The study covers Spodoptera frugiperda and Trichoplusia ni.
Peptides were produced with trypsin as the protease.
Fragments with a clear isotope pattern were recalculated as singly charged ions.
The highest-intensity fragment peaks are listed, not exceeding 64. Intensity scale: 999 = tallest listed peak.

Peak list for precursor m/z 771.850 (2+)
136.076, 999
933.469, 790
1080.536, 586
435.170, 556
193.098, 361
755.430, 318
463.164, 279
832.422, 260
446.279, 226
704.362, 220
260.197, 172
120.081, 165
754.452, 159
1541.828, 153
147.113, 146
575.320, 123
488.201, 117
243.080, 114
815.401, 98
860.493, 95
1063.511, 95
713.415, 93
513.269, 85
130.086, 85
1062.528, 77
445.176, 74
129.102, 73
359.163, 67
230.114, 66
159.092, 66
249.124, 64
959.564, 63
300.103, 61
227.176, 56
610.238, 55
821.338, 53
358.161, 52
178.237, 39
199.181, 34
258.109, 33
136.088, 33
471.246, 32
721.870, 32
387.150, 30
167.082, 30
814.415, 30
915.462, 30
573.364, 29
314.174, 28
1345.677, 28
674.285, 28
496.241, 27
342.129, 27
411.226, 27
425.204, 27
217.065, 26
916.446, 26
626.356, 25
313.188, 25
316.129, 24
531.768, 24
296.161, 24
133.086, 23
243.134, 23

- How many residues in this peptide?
  The peptide has 12 residues.

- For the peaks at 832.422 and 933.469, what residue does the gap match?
  Delta = 101.047; match: threonine (T) (residue mass 101.048).

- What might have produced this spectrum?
  [-17.0265]-QMGYFTQEEWLK
Estimated confidence: 0.99

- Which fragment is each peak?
  136.076 imm. Y | 933.469 y7 | 1080.536 y8 | 435.170 a4 | 463.164 b4 | 832.422 y6 | 446.279 y3 | 704.362 y5 | 260.197 y2 | 120.081 imm. F | 147.113 y1 | 575.320 y4 | 488.201 int(TQEE) | 243.080 b2 | 815.401 y6-NH3 | 1063.511 y8-NH3 | 130.086 y1-NH3 | 1062.528 y8-H2O | 445.176 int(EEW) | 129.102 y1-H2O | 230.114 int(TQ) | 159.092 imm. W | 249.124 int(FT) | 300.103 b3 | 610.238 b5 | 821.338 b7-H2O | 258.109 int(QE) | 387.150 int(QEE) | 814.415 y6-H2O | 915.462 y7-H2O | 916.446 y7-NH3 | 316.129 int(EW) | 531.768 y8-H2O 2+